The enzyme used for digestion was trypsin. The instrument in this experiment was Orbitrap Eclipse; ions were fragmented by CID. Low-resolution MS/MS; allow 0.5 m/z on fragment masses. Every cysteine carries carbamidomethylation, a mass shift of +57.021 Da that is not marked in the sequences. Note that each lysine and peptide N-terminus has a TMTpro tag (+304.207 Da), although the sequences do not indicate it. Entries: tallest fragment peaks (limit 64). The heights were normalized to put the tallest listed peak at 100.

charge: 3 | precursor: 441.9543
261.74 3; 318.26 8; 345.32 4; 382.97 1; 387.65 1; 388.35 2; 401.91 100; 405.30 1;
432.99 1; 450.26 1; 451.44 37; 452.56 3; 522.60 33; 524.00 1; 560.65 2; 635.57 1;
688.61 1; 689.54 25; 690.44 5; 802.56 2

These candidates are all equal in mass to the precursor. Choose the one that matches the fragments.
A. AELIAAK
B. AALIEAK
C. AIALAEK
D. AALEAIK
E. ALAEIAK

Option E. Series b and y, matched ions: 4 for A, 6 for B, 3 for C, 6 for D and 9 for E.

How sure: very likely, 95%
Peak assignments: 451.44 (y(1)), 522.60 (y(2)), 261.74 (y(2)^2), 635.57 (y(3)), 318.26 (y(3)^2), 560.65 (b(3)), 689.54 (b(4)), 345.32 (b(4)^2), 802.56 (b(5)), 401.91 (b(5)^2), 452.56 (y(1) M+1), 690.44 (b(4) M+1)